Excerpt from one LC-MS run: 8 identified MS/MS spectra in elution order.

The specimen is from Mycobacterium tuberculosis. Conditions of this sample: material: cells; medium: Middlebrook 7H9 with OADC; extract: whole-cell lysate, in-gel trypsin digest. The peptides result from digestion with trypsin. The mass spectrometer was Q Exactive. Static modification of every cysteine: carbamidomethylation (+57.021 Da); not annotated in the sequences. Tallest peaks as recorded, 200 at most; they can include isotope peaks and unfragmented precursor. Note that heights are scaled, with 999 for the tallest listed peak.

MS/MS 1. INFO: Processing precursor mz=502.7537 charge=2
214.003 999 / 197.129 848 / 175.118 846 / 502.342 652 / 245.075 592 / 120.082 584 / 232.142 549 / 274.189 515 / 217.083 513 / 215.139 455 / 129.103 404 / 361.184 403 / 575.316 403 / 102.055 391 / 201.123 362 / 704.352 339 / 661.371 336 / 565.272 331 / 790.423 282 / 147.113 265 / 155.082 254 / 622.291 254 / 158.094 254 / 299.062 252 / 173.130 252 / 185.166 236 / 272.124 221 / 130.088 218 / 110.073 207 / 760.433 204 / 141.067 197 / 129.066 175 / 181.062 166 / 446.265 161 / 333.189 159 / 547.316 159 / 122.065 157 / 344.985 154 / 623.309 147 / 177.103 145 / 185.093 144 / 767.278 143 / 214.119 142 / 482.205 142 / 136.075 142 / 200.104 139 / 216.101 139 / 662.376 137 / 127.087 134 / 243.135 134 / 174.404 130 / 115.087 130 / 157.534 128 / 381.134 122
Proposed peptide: DEVNTLSAR (99%)
Modified residues: none
Chemical formula: C40H69N13O17
Precursor mass error: -0.6 ppm
Bonds covered: 6 of 8
Fragment ions: y1 = 175.118; y3 = 333.189; y4 = 446.265; y5 = 547.316; y6 = 661.371; y7 = 760.433; b2 = 245.075; y1-NH3 = 158.094; a2 = 217.083; imm. E = 102.055; y6 iso1 = 662.376

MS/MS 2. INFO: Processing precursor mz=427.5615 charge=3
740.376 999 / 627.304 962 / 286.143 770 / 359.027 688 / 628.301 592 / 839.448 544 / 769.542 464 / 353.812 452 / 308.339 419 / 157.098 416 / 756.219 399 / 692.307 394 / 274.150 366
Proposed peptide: GVDGIVLSNHGGR (90%)
Modified residues: none
Chemical formula: C53H89N19O18
Precursor mass error: -0.5 ppm
Bonds covered: 4 of 12
Fragment ions: y6 = 627.304; y7 = 740.376; y8 = 839.448; b2 = 157.098

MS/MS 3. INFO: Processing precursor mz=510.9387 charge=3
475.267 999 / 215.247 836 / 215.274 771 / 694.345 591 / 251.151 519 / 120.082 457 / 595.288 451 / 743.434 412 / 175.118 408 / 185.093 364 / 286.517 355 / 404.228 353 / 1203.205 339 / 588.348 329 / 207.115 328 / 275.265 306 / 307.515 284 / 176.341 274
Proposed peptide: IHTTFNQTIAATGR (90%)
Modified residues: none
Chemical formula: C66H107N21O21
Precursor mass error: -0.5 ppm
Bonds covered: 5 of 13
Fragment ions: y1 = 175.118; y4 = 404.228; y5 = 475.267; y6 = 588.348; b2 = 251.151; imm. F = 120.082

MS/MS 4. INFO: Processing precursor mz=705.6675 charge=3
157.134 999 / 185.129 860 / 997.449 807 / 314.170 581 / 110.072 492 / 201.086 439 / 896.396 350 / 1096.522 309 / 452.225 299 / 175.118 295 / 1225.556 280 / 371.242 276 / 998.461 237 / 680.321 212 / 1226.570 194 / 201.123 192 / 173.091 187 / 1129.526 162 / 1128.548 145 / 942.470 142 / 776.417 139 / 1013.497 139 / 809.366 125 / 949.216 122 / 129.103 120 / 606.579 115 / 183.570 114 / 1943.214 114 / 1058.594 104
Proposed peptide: AEAPHSSAVHDATEQFVYR (90%)
Modified residues: none
Chemical formula: C92H135N27O31
Precursor mass error: -0.5 ppm
Bonds covered: 5 of 18
Fragment ions: y1 = 175.118; y7 = 942.470; y8 = 1013.497; y9 = 1128.548; b2 = 201.086; a2 = 173.091; imm. H = 110.072
Probable second peptide in the scan: AIEVTSEEVYNR/2 at m/z 705.35, with b2 = 185.129; b3 = 314.170; y3 = 452.225; y8 = 997.449; y9 = 1096.522

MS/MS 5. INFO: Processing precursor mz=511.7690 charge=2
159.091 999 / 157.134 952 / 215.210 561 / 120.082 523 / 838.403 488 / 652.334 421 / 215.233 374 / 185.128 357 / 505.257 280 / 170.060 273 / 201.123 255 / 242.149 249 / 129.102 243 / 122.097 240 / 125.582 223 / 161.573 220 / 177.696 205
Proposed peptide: ALWFSEAAK (90%)
Modified residues: none
Chemical formula: C49H71N11O13
Precursor mass error: +0.2 ppm
Bonds covered: 3 of 8
Fragment ions: y5 = 505.257; y6 = 652.334; y7 = 838.403; b2 = 185.128; y1-H2O = 129.102; y2-NH3 = 201.123; a2 = 157.134; imm. F = 120.082; imm. W = 159.091

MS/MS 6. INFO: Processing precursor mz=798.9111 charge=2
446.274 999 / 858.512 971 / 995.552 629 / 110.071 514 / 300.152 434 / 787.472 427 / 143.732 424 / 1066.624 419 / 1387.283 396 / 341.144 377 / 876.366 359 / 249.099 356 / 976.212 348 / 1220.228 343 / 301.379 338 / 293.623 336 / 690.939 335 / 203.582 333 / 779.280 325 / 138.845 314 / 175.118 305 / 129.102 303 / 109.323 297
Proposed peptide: LADACAHALLDAISR (90%)
Modified residues: only the fixed ones
Chemical formula: C67H113N21O22S
Precursor mass error: -0.8 ppm
Bonds covered: 6 of 14
Fragment ions: y1 = 175.118; y4 = 446.274; y7 = 787.472; y8 = 858.512; y9 = 995.552; b3 = 300.152; imm. H = 110.071

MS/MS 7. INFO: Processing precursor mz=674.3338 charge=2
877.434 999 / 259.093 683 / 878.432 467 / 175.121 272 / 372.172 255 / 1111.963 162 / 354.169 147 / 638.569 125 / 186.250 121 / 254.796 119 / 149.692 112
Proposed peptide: EELVPMTPFER (90%)
Modified residues: none
Chemical formula: C60H94N14O19S
Precursor mass error: -0.7 ppm
Bonds covered: 4 of 10
Fragment ions: y1 = 175.121; y7 = 877.434; b2 = 259.093; b3 = 372.172; b3-H2O = 354.169; y7 iso1 = 878.432

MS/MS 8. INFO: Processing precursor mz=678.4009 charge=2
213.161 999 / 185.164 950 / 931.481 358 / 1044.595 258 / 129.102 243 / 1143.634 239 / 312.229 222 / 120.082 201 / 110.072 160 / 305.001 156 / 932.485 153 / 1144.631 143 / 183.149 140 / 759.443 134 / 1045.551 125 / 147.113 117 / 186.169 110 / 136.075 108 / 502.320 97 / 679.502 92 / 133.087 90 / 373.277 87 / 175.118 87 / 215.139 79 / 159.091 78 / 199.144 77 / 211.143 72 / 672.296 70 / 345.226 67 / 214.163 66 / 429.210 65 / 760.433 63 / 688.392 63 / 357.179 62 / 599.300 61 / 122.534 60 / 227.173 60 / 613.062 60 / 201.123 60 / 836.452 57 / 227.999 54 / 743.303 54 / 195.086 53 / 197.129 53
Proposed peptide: IVVLGDAWELLK (99%)
Modified residues: none
Chemical formula: C65H106N14O17
Precursor mass error: +0.9 ppm
Bonds covered: 8 of 11
Fragment ions: y1 = 147.113; y3 = 373.277; y4 = 502.320; y5 = 688.392; y6 = 759.443; y8 = 931.481; y10 = 1143.634; b2 = 213.161; b3 = 312.229; y1-H2O = 129.102; b8-H2O = 836.452; a2 = 185.164; internal VV = 199.144; internal LL = 227.173; internal WEL = 429.210; imm. W = 159.091; a2 iso1 = 186.169; b2 iso1 = 214.163; y8 iso1 = 932.485; y10 iso1 = 1144.631